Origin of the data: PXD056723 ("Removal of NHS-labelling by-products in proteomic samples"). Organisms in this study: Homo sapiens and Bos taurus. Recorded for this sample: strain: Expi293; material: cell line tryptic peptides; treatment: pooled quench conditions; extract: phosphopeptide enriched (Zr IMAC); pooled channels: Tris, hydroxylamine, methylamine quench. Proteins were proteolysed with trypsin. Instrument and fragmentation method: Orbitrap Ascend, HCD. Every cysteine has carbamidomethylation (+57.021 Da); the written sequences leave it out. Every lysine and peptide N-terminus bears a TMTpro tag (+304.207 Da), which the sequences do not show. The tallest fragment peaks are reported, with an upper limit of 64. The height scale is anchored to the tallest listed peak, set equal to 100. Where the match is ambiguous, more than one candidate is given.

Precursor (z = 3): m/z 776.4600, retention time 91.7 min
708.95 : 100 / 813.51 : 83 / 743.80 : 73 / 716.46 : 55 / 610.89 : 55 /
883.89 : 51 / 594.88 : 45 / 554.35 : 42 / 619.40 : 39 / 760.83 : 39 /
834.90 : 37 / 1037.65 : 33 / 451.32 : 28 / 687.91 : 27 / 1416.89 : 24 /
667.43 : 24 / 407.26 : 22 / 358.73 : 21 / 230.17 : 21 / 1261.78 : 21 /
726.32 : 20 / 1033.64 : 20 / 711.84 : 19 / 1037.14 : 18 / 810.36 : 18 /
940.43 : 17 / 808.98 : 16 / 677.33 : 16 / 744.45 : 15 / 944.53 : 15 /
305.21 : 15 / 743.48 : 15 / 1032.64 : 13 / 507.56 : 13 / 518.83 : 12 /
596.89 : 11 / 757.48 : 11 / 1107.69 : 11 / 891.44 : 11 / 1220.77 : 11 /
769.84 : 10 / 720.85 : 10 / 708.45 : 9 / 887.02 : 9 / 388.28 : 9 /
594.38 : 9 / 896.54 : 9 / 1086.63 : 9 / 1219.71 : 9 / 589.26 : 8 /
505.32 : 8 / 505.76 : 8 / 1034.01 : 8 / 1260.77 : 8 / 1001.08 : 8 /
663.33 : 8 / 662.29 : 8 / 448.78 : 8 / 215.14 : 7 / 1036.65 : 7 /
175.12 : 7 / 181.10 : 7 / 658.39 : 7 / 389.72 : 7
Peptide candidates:
1. GKLEAIIT(ph)PPPAK [0.99]
Chemical formula: C86[13C]21H183N18[15N]6O29P
Calculated monoisotopic mass: 2326.3847 Da
Share of listed intensity explained: 49%
Precursor neutral mass: 2326.358 Da
Stretches of unproven order: G1-E4, P11-A12
Marked peaks:
708.95 : 100 <b8-98(2+)> / 813.51 : 83 <y5> / 743.80 : 73 <p-98(3+)> / 716.46 : 55 <y4> / 610.89 : 55 <b6(2+)> /
883.89 : 51 <?> / 594.88 : 45 <?> / 554.35 : 42 <b5(2+)> / 619.40 : 39 <y3> / 760.83 : 39 <?> /
834.90 : 37 <?> / 1037.65 : 33 <?> / 451.32 : 28 <y1> / 687.91 : 27 <?> / 1416.89 : 24 <b8-98> /
667.43 : 24 <b7(2+)> / 407.26 : 22 <y5(2+)> / 358.73 : 21 <y4(2+)> / 230.17 : 21 <?> / 1261.78 : 21 <?> /
726.32 : 20 <?> / 1033.64 : 20 <?> / 711.84 : 19 <?> / 1037.14 : 18 <?> / 810.36 : 18 <?> /
940.43 : 17 <?> / 808.98 : 16 <?> / 677.33 : 16 <?> / 744.45 : 15 <?> / 944.53 : 15 <?> /
305.21 : 15 <tag ion> / 743.48 : 15 <?> / 1032.64 : 13 <?> / 507.56 : 13 <?> / 518.83 : 12 <b4(2+)> /
596.89 : 11 <?> / 757.48 : 11 <b9-98(2+)> / 1107.69 : 11 <b5> / 891.44 : 11 <?> / 1220.77 : 11 <b6> /
769.84 : 10 <?> / 720.85 : 10 <?> / 708.45 : 9 <?> / 887.02 : 9 <?> / 388.28 : 9 <?> /
594.38 : 9 <?> / 896.54 : 9 <y6-98> / 1086.63 : 9 <?> / 1219.71 : 9 <?> / 589.26 : 8 <?> /
505.32 : 8 <y7-98(2+)> / 505.76 : 8 <?> / 1034.01 : 8 <?> / 1260.77 : 8 <?> / 1001.08 : 8 <?> /
663.33 : 8 <?> / 662.29 : 8 <?> / 448.78 : 8 <y6-98(2+)> / 215.14 : 7 <?> / 1036.65 : 7 <b4> /
175.12 : 7 <?> / 181.10 : 7 <?> / 658.39 : 7 <?> / 389.72 : 7 <?>